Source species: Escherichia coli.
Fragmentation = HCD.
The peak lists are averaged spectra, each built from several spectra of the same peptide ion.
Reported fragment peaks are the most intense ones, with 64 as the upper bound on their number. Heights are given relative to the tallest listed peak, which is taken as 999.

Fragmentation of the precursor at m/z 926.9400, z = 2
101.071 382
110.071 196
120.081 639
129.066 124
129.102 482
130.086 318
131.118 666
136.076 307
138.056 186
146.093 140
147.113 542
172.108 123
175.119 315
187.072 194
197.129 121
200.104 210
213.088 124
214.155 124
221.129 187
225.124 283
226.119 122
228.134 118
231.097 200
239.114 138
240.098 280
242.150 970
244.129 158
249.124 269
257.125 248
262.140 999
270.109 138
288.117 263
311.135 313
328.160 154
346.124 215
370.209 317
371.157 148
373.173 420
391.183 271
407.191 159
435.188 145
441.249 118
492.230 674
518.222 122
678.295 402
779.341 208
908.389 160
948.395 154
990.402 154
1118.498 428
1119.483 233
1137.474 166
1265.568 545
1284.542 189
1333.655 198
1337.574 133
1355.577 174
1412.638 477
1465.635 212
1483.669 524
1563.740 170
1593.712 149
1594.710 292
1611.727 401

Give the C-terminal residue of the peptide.
Lysine, i.e. K.

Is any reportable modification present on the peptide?
Yes - a sodium ion in place of a proton on E12.

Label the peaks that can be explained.
- 101.071: immonium Q
- 120.081: immonium F
- 129.102: y1-H2O+
- 130.086: y1-NH3+
- 147.113: y1+
- 172.108: int. QA-CO
- 200.104: int. QA
- 213.088: int. TE-H2O
- 214.155: a2+
- 221.129: int. FT-CO
- 225.124: b2-NH3+
- 231.097: int. TE
- 242.150: b2+
- 244.129: y2-H2O+
- 249.124: int. FT
- 257.125: int. QQ
- 262.140: y2+
- 328.160: int. QQA
- 346.124: int. TED
- 370.209: b3+
- 373.173: y3-H2O+
- 391.183: y3+
- 441.249: b4+
- 492.230: y4+
- 948.395: y8+
- 1118.498: y10+
- 1119.483: y10+ iso1
- 1265.568: y11+
- 1412.638: y12+
- 1483.669: y13+
- 1593.712: y14-H2O+
- 1594.710: y14-NH3+
- 1611.727: y14+

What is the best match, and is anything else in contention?
IQQAFFGLFTGETEDK and a sodium ion in place of a proton (+21.982 Da), position not fixed by the fragments
Certainty: 0.99

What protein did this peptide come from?
Branched-chain-amino-acid aminotransferase (ilvE, P0AB80), residues 285 to 300.

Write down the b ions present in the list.
b2, b3 and b4.

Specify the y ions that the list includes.
y1, y2, y3, y4, y8, y10, y11, y12, y13 and y14.

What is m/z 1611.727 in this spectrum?
That's y14+ at m/z 1611.727, in other words the last 14 residues (QAFFGLFTGETEDK), charge 1+.